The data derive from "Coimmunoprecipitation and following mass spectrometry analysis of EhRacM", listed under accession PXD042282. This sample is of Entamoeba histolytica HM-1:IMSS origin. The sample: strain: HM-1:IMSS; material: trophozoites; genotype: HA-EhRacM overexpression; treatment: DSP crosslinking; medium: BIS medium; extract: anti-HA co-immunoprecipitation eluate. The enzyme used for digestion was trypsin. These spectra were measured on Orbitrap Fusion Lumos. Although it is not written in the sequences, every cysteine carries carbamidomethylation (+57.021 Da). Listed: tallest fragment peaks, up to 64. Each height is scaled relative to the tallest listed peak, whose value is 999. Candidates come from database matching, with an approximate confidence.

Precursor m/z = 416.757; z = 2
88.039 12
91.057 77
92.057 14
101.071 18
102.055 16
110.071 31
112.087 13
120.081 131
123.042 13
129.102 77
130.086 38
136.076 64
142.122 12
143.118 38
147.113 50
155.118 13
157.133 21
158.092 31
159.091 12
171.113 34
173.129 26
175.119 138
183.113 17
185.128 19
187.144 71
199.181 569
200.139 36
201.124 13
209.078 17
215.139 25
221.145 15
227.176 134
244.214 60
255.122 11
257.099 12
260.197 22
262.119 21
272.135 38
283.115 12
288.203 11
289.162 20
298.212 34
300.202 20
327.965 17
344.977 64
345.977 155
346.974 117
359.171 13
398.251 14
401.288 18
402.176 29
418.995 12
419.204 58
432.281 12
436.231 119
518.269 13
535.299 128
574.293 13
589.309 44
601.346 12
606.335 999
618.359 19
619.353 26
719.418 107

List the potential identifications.
LIAVFNR
How sure: near certain, 99%

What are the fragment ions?
606.335 y5 | 199.181 a2 | 175.119 y1 | 227.176 b2 | 120.081 immonium F | 535.299 y4 | 436.231 y3 | 719.418 y6 | 419.204 y3-17 | 589.309 y5-17 | 272.135 y2-17 | 143.118 AV-28 internal | 298.212 b3 | 171.113 AV internal | 158.092 y1-17 | 157.133 IA-28 internal | 262.119 FN internal | 289.162 y2 | 185.128 IA internal | 518.269 y4-17 | 112.087 immonium R-17

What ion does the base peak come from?
That's y5 at m/z 606.335, in other words the last 5 residues (AVFNR), charge 1+.